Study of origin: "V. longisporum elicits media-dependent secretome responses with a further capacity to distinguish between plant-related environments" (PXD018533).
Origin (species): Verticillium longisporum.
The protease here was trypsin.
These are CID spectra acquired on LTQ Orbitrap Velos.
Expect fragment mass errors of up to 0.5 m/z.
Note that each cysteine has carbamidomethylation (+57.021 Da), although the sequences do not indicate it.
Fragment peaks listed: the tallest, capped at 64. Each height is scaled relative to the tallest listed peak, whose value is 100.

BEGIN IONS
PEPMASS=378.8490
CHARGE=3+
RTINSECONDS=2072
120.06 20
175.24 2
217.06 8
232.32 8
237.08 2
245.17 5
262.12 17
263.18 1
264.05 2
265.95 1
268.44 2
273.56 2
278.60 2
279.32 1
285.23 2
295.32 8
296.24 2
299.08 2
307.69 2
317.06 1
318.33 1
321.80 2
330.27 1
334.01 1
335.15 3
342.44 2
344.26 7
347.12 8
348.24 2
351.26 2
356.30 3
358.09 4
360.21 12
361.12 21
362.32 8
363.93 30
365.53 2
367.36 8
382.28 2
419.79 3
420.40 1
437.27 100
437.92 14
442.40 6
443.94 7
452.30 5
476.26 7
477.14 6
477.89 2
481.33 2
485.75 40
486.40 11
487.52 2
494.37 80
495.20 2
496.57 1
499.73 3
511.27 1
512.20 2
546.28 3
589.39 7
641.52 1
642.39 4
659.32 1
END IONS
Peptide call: FNFHLEDGR - almost certain
Mods: none
Molecular formula: C51H71N15O15
Share of listed intensity explained: 57%
Bond coverage: 7 of 8
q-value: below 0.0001
Neutral mass: 1133.525 Da
Stretches of unproven order: G8-R9
Peak annotations:
120.06 immonium F
232.32 y2
245.17 b2-NH3
262.12 b2
295.32 y5²⁺
347.12 y3
363.93 y6²⁺
437.27 y7²⁺
452.30 b7²⁺
476.26 y4
494.37 y8²⁺
546.28 b4
589.39 y5